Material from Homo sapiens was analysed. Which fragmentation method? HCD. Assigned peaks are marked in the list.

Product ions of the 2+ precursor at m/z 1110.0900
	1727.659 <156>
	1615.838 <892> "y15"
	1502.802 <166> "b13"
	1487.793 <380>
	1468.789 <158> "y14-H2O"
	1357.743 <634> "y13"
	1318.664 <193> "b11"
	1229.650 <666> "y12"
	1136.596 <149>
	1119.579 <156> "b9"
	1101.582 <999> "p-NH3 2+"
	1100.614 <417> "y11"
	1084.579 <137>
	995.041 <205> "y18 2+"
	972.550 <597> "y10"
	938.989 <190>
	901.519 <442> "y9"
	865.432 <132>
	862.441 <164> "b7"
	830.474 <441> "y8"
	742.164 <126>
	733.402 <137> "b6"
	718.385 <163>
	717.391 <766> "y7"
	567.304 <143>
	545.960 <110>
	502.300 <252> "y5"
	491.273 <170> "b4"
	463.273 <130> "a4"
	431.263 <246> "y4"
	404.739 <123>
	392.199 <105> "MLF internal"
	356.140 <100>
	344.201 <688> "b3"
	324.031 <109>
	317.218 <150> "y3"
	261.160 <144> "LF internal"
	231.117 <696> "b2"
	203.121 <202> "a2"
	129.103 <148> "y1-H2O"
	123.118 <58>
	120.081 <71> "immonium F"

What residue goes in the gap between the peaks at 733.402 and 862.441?
Subtraction gives 129.039, which matches the residue mass of glutamate (E) (129.043).

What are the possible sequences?
VMLFLEEKEQAALSQANGIK
Conf.: confident, 99%
Alternatives: none close